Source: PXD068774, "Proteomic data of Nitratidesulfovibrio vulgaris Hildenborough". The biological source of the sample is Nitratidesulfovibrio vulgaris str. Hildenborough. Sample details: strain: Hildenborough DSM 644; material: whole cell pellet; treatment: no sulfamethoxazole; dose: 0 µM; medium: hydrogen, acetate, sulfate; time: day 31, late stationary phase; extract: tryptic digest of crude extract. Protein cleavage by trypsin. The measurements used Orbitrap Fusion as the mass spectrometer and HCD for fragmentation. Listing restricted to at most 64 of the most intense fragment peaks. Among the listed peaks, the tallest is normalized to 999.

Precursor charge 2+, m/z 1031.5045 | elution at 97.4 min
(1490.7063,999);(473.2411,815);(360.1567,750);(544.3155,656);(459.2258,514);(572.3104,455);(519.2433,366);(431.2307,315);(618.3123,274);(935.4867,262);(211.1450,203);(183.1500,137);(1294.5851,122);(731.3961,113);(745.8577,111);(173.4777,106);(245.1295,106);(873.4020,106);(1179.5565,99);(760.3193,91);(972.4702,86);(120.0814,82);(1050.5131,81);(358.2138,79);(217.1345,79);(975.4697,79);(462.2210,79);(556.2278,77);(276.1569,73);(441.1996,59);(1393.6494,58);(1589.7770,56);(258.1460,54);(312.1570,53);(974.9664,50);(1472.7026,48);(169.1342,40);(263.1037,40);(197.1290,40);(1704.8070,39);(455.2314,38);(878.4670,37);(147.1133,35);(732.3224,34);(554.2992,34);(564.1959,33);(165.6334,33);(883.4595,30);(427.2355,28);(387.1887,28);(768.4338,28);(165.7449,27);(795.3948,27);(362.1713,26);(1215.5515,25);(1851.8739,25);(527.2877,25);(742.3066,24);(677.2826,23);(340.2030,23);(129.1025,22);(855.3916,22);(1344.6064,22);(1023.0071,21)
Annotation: {"y(1) +K": 147.1133, "y(2) +E": 276.1569, "y(4) +GE": 462.2210, "y(5) +G": 519.2433, "y(6) +V": 618.3123, "y(7) +I": 731.3961, "y(8) +F": 878.4670, "y(9) +G": 935.4867, "y(10) +D": 1050.5131, "y(11) +E": 1179.5565, "y(12) +D": 1294.5851, "y(13) +V": 1393.6494, "y(14) +P": 1490.7063, "y(14)^2": 745.8577, "y(15) +V": 1589.7770, "y(15)^2": 795.3948, "y(16) +D": 1704.8070, "y(17) +F": 1851.8739, "y(18)^2 +P": 974.9664, "b(2) +LP": 211.1450, "b(3) +F": 358.2138, "b(4) +D": 473.2411, "b(5) +V": 572.3104, "b(7) +PV": 768.4338, "b(8) +D": 883.4595, "y(1)-H2O": 129.1025, "y(2)-H2O": 258.1460, "y(3)-H2O": 387.1887, "y(14)-H2O": 1472.7026, "b(3)-H2O": 340.2030, "b(4)-H2O": 455.2314, "b(5)-H2O": 554.2992, "a(2)": 183.1500, "a(5)": 544.3155, "internal-VP-CO": 169.1342, "internal-VP": 197.1290, "internal-PF-CO": 217.1345, "internal-PF": 245.1295, "internal-FD": 263.1037, "internal-DVP": 312.1570, "internal-PFD": 360.1567, "internal-FDV": 362.1713, "internal-PVDE": 441.1996, "internal-PFDV": 459.2258, "internal-PVDED": 556.2278, "imm(F)": 120.0814, "y(18)^2 isotope": 975.4697}
Suggested sequence: LPFDVPVDEDGFIVGGEEK, high, 99%
Modifications: none
Chemical formula: C94H140N20O32
Monoisotopic mass: 2060.9943 Da
Mass error: +0.1 ppm
Share of listed intensity explained: 88%
Backbone bonds with an ion: 17 of 18
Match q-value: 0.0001
From protein: Heterodisulfide reductase, putative (DVU_0848, Q72DT1)
Position in protein: 359-377
Organism: Nitratidesulfovibrio vulgaris
Precursor neutral mass: 2060.994 Da